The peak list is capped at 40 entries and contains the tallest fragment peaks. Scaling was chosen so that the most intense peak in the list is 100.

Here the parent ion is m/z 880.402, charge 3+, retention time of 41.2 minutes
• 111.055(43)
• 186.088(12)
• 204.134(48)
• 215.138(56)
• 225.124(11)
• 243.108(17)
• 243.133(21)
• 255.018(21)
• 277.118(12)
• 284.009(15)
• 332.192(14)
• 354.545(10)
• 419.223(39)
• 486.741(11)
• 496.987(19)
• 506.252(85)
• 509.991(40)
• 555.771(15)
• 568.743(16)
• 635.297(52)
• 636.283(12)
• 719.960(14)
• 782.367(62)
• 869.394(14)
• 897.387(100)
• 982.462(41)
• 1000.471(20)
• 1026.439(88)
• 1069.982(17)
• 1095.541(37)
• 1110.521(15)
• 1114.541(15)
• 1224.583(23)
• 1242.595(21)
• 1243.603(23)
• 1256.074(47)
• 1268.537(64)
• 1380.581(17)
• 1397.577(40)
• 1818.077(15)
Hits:
1) KEIETYHNLLEGGQEDFESSGAGK at M+1 [0.65]
2) KEIETYHN[Deamidated]LLEGGQEDFESSGAGK [0.25]
Protein match: Keratin, type I cytoskeletal 9 (KRT9, P35527)
Location: 449-472
Fragment annotation under the best match:
• 111.055(43) "?"
• 186.088(12) "GQ internal"
• 204.134(48) "y2"
• 215.138(56) "EI-CO internal"
• 225.124(11) "EI-H2O internal"
• 243.108(17) "GGQ internal"
• 243.133(21) "EI internal"
• 255.018(21) "?"
• 277.118(12) "FE internal"
• 284.009(15) "?"
• 332.192(14) "y4"
• 354.545(10) "?"
• 419.223(39) "y5"
• 486.741(11) "?"
• 496.987(19) "?"
• 506.252(85) "y6"
• 509.991(40) "?"
• 555.771(15) "?"
• 568.743(16) "y11-H2O 2+"
• 635.297(52) "y7"
• 636.283(12) "?"
• 719.960(14) "?"
• 782.367(62) "y8"
• 869.394(14) "y17 2+"
• 897.387(100) "y9"
• 982.462(41) "?"
• 1000.471(20) "?"
• 1026.439(88) "y10"
• 1069.982(17) "y20 2+"
• 1095.541(37) "?"
• 1110.521(15) "?"
• 1114.541(15) "?"
• 1224.583(23) "?"
• 1242.595(21) "?"
• 1243.603(23) "?"
• 1256.074(47) "?"
• 1268.537(64) "y13"
• 1380.581(17) "?"
• 1397.577(40) "y14"
• 1818.077(15) "?"

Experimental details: Source organism: Homo sapiens. The technique used to fragment the peptides was HCD.